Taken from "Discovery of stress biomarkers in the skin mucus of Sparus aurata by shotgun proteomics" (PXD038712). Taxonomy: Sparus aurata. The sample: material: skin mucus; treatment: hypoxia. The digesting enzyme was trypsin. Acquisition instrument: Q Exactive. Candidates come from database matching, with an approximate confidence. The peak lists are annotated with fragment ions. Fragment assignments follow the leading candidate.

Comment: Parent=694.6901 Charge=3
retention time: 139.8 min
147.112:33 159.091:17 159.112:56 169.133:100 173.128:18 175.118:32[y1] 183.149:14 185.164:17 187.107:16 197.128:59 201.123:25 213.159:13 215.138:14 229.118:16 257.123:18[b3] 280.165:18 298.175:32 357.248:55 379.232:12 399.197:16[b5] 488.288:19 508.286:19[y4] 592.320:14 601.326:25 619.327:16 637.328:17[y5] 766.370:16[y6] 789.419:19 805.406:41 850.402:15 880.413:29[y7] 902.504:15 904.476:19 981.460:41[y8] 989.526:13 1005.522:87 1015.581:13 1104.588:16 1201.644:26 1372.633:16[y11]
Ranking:
* GAQAAIVVYDITNEESFVR, 0.99
Modified residues: none | Elemental formula: C92H144N24O31 | Calculated monoisotopic mass: 2081.0429 Da | Precursor mass error: +2.7 ppm | Intensity explained: 19% | Backbone bonds with an ion: 9 of 18 | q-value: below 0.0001